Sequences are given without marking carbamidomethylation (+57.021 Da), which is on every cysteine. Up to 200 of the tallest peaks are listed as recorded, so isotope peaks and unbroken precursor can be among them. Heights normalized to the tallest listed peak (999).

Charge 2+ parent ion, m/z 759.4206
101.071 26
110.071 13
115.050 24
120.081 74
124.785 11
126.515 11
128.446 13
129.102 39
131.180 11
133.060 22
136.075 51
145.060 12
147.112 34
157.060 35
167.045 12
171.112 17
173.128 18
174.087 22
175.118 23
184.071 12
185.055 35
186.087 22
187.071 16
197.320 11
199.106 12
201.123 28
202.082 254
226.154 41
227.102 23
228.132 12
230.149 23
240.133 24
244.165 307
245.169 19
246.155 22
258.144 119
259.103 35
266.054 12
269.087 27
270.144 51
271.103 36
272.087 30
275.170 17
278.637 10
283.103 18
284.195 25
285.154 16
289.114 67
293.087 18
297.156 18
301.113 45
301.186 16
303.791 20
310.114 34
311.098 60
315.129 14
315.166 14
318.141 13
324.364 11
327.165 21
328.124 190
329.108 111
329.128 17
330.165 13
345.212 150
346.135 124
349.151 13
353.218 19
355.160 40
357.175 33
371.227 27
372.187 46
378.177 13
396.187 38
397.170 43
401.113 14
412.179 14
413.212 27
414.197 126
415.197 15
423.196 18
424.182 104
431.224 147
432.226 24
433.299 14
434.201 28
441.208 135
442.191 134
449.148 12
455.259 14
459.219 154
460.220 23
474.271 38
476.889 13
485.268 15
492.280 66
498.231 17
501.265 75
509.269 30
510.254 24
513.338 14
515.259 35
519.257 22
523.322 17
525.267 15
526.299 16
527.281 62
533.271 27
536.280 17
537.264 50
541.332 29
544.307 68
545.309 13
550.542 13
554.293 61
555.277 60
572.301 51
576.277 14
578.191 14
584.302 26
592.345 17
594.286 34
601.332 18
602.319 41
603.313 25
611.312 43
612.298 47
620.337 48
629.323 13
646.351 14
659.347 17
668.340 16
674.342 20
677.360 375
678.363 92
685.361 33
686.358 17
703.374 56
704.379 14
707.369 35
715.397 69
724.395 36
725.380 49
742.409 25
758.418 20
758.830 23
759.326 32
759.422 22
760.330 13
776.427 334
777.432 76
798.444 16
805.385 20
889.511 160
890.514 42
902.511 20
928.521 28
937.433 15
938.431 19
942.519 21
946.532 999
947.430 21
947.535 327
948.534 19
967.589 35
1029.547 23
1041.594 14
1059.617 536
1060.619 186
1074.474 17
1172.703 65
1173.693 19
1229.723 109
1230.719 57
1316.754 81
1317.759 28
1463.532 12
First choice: SNSGLLGLVGQFTPK
Estimated confidence: very high
Modifications: none
Chemical formula: C68H112N18O21
Precursor mass error: +1.1 ppm
Explained intensity: 72%
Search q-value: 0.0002
Source protein: Neurogenic locus notch homolog protein 1-like isoform X1 (LOC116305499, A0A6P8IW82)
Location: 948-962
Order taken from the database: S1-N2
Assignments: immonium Q = 101.071, immonium F = 120.081, y1-H2O+ = 129.102, int(SG) = 145.060, y1+ = 147.112, int(GL) = 171.112, a2+ = 174.087, b2-H2O+ = 184.071, b2-NH3+ = 185.055, int(GQ) = 186.087, int(TP) = 199.106, b2+ = 202.082, y2-H2O+ = 226.154, int(SGL-H2O) = 240.133, y2+ = 244.165, y2+ 13C = 245.169, int(SGL) = 258.144, int(NSG) = 259.103, b3-H2O+ = 271.103, b3-NH3+ = 272.087, int(GLL) = 284.195, int(VGQ) = 285.154, b3+ = 289.114, a4+ = 318.141, b4-H2O+ = 328.124, b4-NH3+ = 329.108, b4-H2O+ 13C = 329.128, y3+ = 345.212, b4+ = 346.135, int(SGLL) = 371.227, int(NSGL) = 372.187, a5+ = 431.224, int(VGQF) = 432.226, int(GQFT) = 434.201, b5-H2O+ = 441.208, b5-NH3+ = 442.191, b5+ = 459.219, b5+ 13C = 460.220, y4-H2O+ = 474.271, y4+ = 492.280, a6+ = 544.307, a6+ 13C = 545.309, b6-H2O+ = 554.293, b6-NH3+ = 555.277, b6+ = 572.301, a7+ = 601.332, y5-NH3+ = 603.313, b7-H2O+ = 611.312, b7-NH3+ = 612.298, y5+ = 620.337, b7+ = 629.323, y6-H2O+ = 659.347, y6+ = 677.360, y6+ 13C = 678.363, b8-H2O+ = 724.395, b8-NH3+ = 725.380, b8+ = 742.409, precursor++ = 759.422, y7+ = 776.427, y7+ 13C = 777.432, y8+ = 889.511, y8+ 13C = 890.514, y9-H2O+ = 928.521, y9+ = 946.532, y9+ 13C = 947.535, y9+ 13C2 = 948.534, y10+ = 1059.617, y10+ 13C = 1060.619, y11+ = 1172.703, y12+ = 1229.723, y12+ 13C = 1230.719, y13+ = 1316.754, y13+ 13C = 1317.759

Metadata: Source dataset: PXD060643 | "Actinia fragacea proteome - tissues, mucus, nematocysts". The sample was prepared from Actinia fragacea. Experimental condition: extract: SDT buffer protein extract, trypsin digest. Cleaved with trypsin. Acquired on Q Exactive HF.